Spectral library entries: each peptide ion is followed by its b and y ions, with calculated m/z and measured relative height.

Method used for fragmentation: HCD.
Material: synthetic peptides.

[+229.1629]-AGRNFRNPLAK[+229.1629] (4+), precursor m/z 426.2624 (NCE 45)
  (120.081 202) (immonium F)
  (257.669 202) (b3²⁺)
  (301.207 107) (b1)
  (311.186 166) (b6³⁺)
  (314.690 190) (b4²⁺)
  (349.200 71) (b7³⁺)
  (358.229 107) (b2)
  (376.276 523) (y1)
  (381.551 48) (b8³⁺)
  (388.224 143) (b5²⁺)
  (419.246 24) (b9³⁺)
  (447.313 999) (y2)
  (466.275 83) (b6²⁺)
  (523.296 12) (b7²⁺)
  (537.835 24) (y7²⁺)
  (560.397 143) (y3)
  (571.823 12) (b8²⁺)
  (628.373 12) (b4)
  (657.450 71) (y4)
  (775.441 48) (b5)

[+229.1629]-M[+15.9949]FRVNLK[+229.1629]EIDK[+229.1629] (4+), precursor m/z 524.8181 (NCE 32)
  (376.276 999) (y1)
  (491.303 999) (y2)
  (498.295 500) (b8³⁺)
  (545.847 500) (y5²⁺)
  (574.022 500) (y10³⁺)
  (574.332 999) (b10³⁺)
  (602.389 250) (y6²⁺)
  (604.387 500) (y3)
  (659.411 500) (y7²⁺)
  (708.945 250) (y8²⁺)

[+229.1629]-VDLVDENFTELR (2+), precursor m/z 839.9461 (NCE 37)
  (175.119 484) (y1)
  (288.203 624) (y2)
  (329.239 312) (b1)
  (417.246 47) (y3)
  (444.266 999) (b2)
  (518.293 47) (y4)
  (557.350 375) (b3)
  (656.418 343) (b4)
  (665.362 78) (y5)
  (771.445 609) (b5)
  (779.405 234) (y6)
  (900.488 281) (b6)
  (908.447 702) (y7)
  (1014.531 343) (b7)
  (1023.474 203) (y8)
  (1122.543 187) (y9)
  (1161.599 94) (b8)
  (1235.627 453) (y10)
  (1262.647 62) (b9)
  (1350.654 312) (y11)
  (1391.689 109) (b10)
  (1504.773 94) (b11)

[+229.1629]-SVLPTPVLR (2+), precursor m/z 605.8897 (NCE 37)
  (175.119 549) (y1)
  (288.203 50) (y2)
  (317.202 340) (b1)
  (387.271 20) (y3)
  (398.258 60) (y7²⁺)
  (416.271 559) (b2)
  (484.324 140) (y4)
  (529.355 999) (b3)
  (585.372 20) (y5)
  (626.407 60) (b4)
  (682.425 719) (y6)
  (727.455 799) (b5)
  (795.509 400) (y7)
  (824.508 20) (b6)
  (894.577 330) (y8)
  (923.576 330) (b7)
  (1036.660 210) (b8)

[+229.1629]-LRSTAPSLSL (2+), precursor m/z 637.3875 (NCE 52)
  (132.102 999) (y1)
  (219.134 757) (y2)
  (343.254 814) (b1)
  (379.740 243) (b5²⁺)
  (428.266 357) (b6²⁺)
  (471.782 171) (b7²⁺)
  (499.355 271) (b2)
  (516.303 29) (y5)
  (528.324 29) (b8²⁺)
  (586.387 114) (b3)
  (687.435 371) (b4)
  (758.472 357) (b5)
  (855.525 86) (b6)
  (942.557 114) (b7)

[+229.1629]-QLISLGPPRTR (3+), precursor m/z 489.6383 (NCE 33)
  (175.119 380) (y1)
  (265.164 30) (y4²⁺)
  (276.167 100) (y2)
  (313.690 470) (y5²⁺)
  (342.201 509) (y6²⁺)
  (358.229 529) (b1)
  (398.743 180) (y7²⁺)
  (442.259 200) (y8²⁺)
  (471.313 969) (b2)
  (498.801 180) (y9²⁺)
  (529.320 210) (y4)
  (555.343 420) (y10²⁺)
  (584.397 529) (b3)
  (596.374 150) (b9²⁺)
  (626.373 240) (y5)
  (646.898 230) (b10²⁺)
  (671.429 999) (b4)
  (683.395 250) (y6)
  (784.513 120) (b5)
  (796.479 60) (y7)
  (841.534 320) (b6)
  (883.511 90) (y8)
  (996.595 30) (y9)

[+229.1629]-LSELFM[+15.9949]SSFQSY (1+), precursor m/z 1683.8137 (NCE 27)
  (343.254 90) (b1)
  (430.286 80) (b2)
  (559.329 250) (b3)
  (672.413 450) (b4)
  (819.481 659) (b5)
  (865.340 40) (y7)
  (966.517 519) (b6)
  (1053.549 300) (b7)
  (1125.492 60) (y9)
  (1140.581 430) (b8)
  (1287.649 480) (b9)
  (1341.567 70) (y11)
  (1415.708 999) (b10)
  (1502.740 609) (b11)

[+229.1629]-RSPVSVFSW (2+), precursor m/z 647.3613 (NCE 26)
  (205.097 380) (y1)
  (292.129 440) (y2)
  (428.266 220) (b6²⁺)
  (439.198 120) (y3)
  (501.800 789) (b7²⁺)
  (545.316 999) (b8²⁺)
  (669.424 80) (b4)
  (756.457 100) (b5)
  (821.419 70) (y7)
  (855.525 420) (b6)
  (1002.593 470) (b7)
  (1089.625 280) (b8)

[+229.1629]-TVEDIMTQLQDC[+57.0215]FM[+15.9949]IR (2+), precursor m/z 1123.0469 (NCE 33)
  (175.119 226) (y1)
  (288.203 75) (y2)
  (331.218 396) (b1)
  (430.286 283) (b2)
  (435.238 19) (y3)
  (559.329 283) (b3)
  (582.307 19) (y4)
  (674.356 999) (b4)
  (742.337 226) (y5)
  (787.440 283) (b5)
  (857.364 38) (y6)
  (918.480 245) (b6)
  (985.423 38) (y7)
  (1019.528 113) (b7)
  (1098.507 19) (y8)
  (1147.587 113) (b8)
  (1260.671 75) (b9)
  (1327.613 38) (y10)
  (1388.729 38) (b10)
  (1458.654 19) (y11)
  (1503.756 57) (b11)
  (1571.738 19) (y12)

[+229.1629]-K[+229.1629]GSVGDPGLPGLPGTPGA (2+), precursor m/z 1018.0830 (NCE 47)
  (147.076 30) (y2)
  (244.129 999) (y3)
  (345.177 50) (y4)
  (499.251 20) (y6)
  (587.428 170) (b1)
  (635.382 10) (b9²⁺)
  (644.450 60) (b2)
  (731.482 90) (b3)
  (830.550 40) (b4)
  (887.571 50) (b5)
  (1002.598 300) (b6)
  (1156.673 40) (b8)

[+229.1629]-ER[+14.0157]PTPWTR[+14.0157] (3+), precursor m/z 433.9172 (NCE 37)
  (189.135 509) (y1)
  (265.168 240) (b2²⁺)
  (287.161 230) (y4²⁺)
  (290.182 140) (y2)
  (313.695 190) (b3²⁺)
  (359.213 200) (b1)
  (364.219 100) (b4²⁺)
  (412.745 30) (b5²⁺)
  (471.269 80) (y7²⁺)
  (476.262 290) (y3)
  (505.785 120) (b6²⁺)
  (556.309 130) (b7²⁺)
  (573.314 999) (y4)
  (674.362 70) (y5)
  (771.415 250) (y6)
  (1010.562 10) (b6)

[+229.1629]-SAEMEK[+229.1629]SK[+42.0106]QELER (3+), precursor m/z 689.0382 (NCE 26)
  (175.119 999) (y1)
  (304.162 100) (y2)
  (317.202 110) (b1)
  (388.239 60) (b2)
  (417.246 360) (y3)
  (517.282 190) (b3)
  (567.815 280) (b6²⁺)
  (611.331 120) (b7²⁺)
  (644.875 529) (y8²⁺)
  (648.322 40) (b4)
  (696.384 270) (b8²⁺)
  (709.396 60) (y9²⁺)
  (760.413 190) (b9²⁺)
  (774.916 170) (y10²⁺)
  (777.365 130) (b5)
  (824.934 480) (b10²⁺)
  (839.438 50) (y11²⁺)
  (874.956 100) (y12²⁺)
  (881.477 120) (b11²⁺)
  (931.484 50) (y7)
  (945.998 669) (b12²⁺)

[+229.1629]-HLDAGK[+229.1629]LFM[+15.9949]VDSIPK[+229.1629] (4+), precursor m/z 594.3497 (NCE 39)
  (237.168 190) (y2²⁺)
  (298.174 120) (b3²⁺)
  (333.692 30) (b4²⁺)
  (360.890 420) (b6³⁺)
  (362.203 40) (b5²⁺)
  (367.229 130) (b1)
  (376.276 280) (y1)
  (398.585 210) (b7³⁺)
  (447.608 20) (b8³⁺)
  (473.328 999) (y2)
  (480.313 50) (b2)
  (496.620 10) (b9³⁺)
  (540.832 280) (b6²⁺)
  (586.413 10) (y3)
  (594.020 20) (y12³⁺)
  (595.340 120) (b3)
  (597.374 240) (b7²⁺)
  (666.377 20) (b4)
  (670.908 230) (b8²⁺)
  (673.445 30) (y4)
  (723.399 10) (b5)
  (744.426 80) (b9²⁺)
  (788.472 20) (y5)
  (793.960 10) (b10²⁺)
  (851.474 60) (b11²⁺)
  (894.990 10) (b12²⁺)